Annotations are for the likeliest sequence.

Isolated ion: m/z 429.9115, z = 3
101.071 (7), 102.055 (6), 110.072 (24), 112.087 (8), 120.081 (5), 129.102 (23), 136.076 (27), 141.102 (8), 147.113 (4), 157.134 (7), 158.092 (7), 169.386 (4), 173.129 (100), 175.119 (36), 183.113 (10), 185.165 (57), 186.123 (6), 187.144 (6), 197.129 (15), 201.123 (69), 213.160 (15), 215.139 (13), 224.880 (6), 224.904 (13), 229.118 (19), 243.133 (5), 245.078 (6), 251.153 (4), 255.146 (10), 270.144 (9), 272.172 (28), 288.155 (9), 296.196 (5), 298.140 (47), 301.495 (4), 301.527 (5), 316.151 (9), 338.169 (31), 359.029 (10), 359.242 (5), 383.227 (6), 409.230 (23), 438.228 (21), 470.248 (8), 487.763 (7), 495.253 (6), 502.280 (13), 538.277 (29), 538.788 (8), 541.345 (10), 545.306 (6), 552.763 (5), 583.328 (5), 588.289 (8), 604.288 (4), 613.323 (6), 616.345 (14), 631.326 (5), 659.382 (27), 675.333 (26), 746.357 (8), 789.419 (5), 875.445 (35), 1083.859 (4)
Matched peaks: 185.165 (a2); 175.119 (y1); 875.445 (y7); 338.169 (y5++); 538.277 (y4); 272.172 (y2); 675.333 (y5); 110.072 (immonium H); 409.230 (y3); 438.228 (y7++); 213.160 (b2); 255.146 (y2-NH3); 288.155 (int. TVS); 270.144 (int. TVS-H2O); 112.087 (immonium R-NH3); 487.763 (y8++); 158.092 (y1-NH3); 102.055 (immonium E); 296.196 (b3-H2O)
Peptide matches:
  VLTVSLHEHPR | secure, 99%
Formula: C57H94N18O16
Share of listed intensity explained: 40%
Protein match: Acetoin utilization protein AcuC (OGH68_20735, A0ABY6IL35)
Neutral mass: 1286.713 Da
Stretches of unproven order: V1-L2, S5-L6
Further peaks fit a co-eluting peptide: ELAGELAR (2+, m/z 429.74): 243.133 (b2); 359.242 (y3); 545.306 (y5); 613.323 (b6); 616.345 (y6)

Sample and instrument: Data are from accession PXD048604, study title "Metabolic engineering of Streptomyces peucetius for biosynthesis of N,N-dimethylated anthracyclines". Organism(s): Streptomyces peucetius subsp. caesius. The digesting enzyme was trypsin. Acquisition: HCD on Q Exactive HF.